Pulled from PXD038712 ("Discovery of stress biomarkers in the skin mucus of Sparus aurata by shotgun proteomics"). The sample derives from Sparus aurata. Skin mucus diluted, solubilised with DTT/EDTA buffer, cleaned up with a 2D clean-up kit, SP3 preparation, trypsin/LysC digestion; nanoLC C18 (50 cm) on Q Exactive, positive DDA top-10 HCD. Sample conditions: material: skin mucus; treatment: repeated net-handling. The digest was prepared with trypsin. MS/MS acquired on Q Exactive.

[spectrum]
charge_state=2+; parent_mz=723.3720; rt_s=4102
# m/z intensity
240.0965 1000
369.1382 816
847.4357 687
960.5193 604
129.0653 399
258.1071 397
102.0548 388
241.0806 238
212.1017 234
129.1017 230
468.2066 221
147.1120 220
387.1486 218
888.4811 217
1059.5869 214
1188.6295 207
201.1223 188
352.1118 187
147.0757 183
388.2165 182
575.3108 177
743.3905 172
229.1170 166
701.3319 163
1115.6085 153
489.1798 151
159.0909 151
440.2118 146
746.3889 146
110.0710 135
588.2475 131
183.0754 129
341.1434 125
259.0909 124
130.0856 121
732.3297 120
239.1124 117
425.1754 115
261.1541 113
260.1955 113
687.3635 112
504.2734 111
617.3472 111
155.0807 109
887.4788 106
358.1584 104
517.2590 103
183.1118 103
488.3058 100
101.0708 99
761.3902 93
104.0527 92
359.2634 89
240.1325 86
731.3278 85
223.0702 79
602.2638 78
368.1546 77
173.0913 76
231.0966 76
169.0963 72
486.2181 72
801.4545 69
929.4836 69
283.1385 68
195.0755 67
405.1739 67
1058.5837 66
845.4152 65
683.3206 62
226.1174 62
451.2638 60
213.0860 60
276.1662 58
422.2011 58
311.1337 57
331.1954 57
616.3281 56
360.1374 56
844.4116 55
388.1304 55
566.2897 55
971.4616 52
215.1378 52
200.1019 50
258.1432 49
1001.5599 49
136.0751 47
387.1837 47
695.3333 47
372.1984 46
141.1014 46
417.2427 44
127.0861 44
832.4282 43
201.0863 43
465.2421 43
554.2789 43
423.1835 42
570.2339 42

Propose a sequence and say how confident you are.
EQEVITEEEVIK (99%)

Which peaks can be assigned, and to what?
imm. Q = 101.0708 | a1 = 102.0548 | y1-H2O = 129.1017 | y1-NH3 = 130.0856 | y1 = 147.1120 | EV-CO internal = 201.1223 | TE-H2O internal = 213.0860 | IT internal = 215.1378 | EV internal = 229.1170 | TE internal = 231.0966 | b2-H2O = 240.0965 | b2-NH3 = 241.0806 | b2 = 258.1071 | EE internal = 259.0909 | y2 = 260.1955 | EEV internal = 358.1584 | y3 = 359.2634 | TEE internal = 360.1374 | b3-H2O = 369.1382 | b3 = 387.1486 | EEE internal = 388.1304 | b4-H2O = 468.2066 | b4 = 486.2181 | y4 = 488.3058 | TEEE internal = 489.1798 | y5 = 617.3472 | b6-NH3 = 683.3206 | y6 = 746.3889 | y7 = 847.4357 | y8 = 960.5193 | y9 = 1059.5869 | y10 = 1188.6295
Looks chimeric with: EAGAGGLSIAVEGPSK, 2+, precursor 721.88. Ions: b2 = 201.0863 | y3 = 331.1954 | y4 = 388.2165 | y5 = 517.2590 | y6 = 616.3281 | y7 = 687.3635 | y9 = 887.4788